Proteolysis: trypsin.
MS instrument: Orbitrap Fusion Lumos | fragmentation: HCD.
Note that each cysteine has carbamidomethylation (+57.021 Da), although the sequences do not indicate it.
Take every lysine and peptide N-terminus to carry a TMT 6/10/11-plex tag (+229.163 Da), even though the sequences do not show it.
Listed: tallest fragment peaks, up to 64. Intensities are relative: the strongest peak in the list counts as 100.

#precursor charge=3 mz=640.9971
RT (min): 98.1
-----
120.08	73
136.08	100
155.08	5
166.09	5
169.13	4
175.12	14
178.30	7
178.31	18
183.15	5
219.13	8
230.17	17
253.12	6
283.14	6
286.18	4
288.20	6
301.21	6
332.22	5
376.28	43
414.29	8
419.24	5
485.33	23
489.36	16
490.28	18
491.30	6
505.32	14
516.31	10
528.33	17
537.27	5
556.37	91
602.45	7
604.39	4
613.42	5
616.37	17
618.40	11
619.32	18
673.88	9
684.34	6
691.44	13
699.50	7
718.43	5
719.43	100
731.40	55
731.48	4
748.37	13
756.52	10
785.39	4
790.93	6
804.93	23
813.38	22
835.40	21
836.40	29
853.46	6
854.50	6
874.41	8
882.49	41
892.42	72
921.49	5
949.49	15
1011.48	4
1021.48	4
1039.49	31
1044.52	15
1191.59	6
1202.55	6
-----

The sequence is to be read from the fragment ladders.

The precursor has m/z 640.9971 and charge 3+, which gives a neutral mass of 1919.969 Da.

From a start of water plus a proton (19.018), the y ions read from the C-terminal end:
y1 175.12: +156.10 = R
y2 288.20: +113.08 = L/I
y3 419.24: +131.04 = M
y4 490.28: +71.04 = A
y5 619.32: +129.04 = E
y6 748.37: +129.05 = E
y7 835.40: +87.03 = S
y8 892.42: +57.02 = G
y9 1039.49: +147.07 = F
y10 1202.55: +163.06 = Y
Between the last y ion and the whole peptide (MH+): 718.43 = a gap that this step does not resolve

Take a proton (1.007) as the start and read the b series from the N-terminus:
b1 301.21: +300.20 = A with the terminal +229.16
b2 414.29: +113.08 = L/I
b3 485.33: +71.04 = A
b4 556.37: +71.04 = A
b5 719.43: +163.06 = Y
b6 882.49: +163.06 = Y

The peptide in the match is ALAAYYFGSEEAMIR, at 1919.965 Da by calculation. The mass differences alone cannot distinguish L from I.

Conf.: 0.99
Annotation: {"719.43": "b5+", "136.08": "immonium Y", "556.37": "b4+", "120.08": "immonium F", "892.42": "y8+", "882.49": "b6+", "1039.49": "y9+", "485.33": "b3+", "835.40": "y7+", "619.32": "y5+", "490.28": "y4+", "230.17": "tag ion", "175.12": "y1+", "748.37": "y6+", "691.44": "a5+", "874.41": "y8-H2O+", "414.29": "b2+", "288.20": "y2+", "854.50": "a6+", "1202.55": "y10+", "301.21": "b1+", "419.24": "y3+", "1021.48": "y9-H2O+"}
Likely interfering peptide: TWVPDSEFLLEK/3 at m/z 641.36, with y1+ 376.28, y2+ 505.32, b3+ 616.37, y3+ 618.40, y4+ 731.48, b7+ 1044.52, b8+ 1191.59